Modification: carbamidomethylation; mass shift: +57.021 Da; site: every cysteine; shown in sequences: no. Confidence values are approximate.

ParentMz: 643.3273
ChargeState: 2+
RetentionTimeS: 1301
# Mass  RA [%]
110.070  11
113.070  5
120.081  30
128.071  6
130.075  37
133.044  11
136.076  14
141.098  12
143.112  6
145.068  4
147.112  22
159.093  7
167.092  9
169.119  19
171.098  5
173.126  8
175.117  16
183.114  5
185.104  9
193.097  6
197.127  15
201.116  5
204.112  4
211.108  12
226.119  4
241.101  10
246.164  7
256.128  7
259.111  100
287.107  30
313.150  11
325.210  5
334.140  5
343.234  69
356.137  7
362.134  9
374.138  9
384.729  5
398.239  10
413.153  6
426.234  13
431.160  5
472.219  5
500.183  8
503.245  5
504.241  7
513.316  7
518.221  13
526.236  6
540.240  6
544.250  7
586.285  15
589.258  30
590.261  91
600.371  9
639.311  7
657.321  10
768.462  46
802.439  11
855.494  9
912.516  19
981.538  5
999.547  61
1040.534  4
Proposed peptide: (+26)-EMSGSPASGIPVK
ID confidence: 85%
Mods: an acetaldehyde adduct on the N-terminus | Calculated monoisotopic mass: 1284.6384 Da | Precursor mass error: +1.3 ppm | Share of listed intensity explained: 47% | Stretches of unproven order: E1-M2, P6-A7, S8-I10, P11-V12
Peaks accounted for:
y1	147.112
y3	343.234
y6	600.371
y8	768.462
y9	855.494
y10	912.516
y11	999.547
b2	287.107
b3	374.138
b4	431.160
y11-H2O	981.538
b4-H2O	413.153
b5-H2O	500.183
a1	128.071
a2	259.111
internal-PV	197.127
internal-SPA	256.128
internal-GSPA	313.150
internal-PASGI	426.234

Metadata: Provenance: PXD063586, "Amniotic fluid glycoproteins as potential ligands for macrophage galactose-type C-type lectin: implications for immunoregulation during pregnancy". The sample originates from Homo sapiens. The sample: material: amniotic fluid. Peptides were produced with trypsin as the protease. Data were collected on Orbitrap Exploris 480.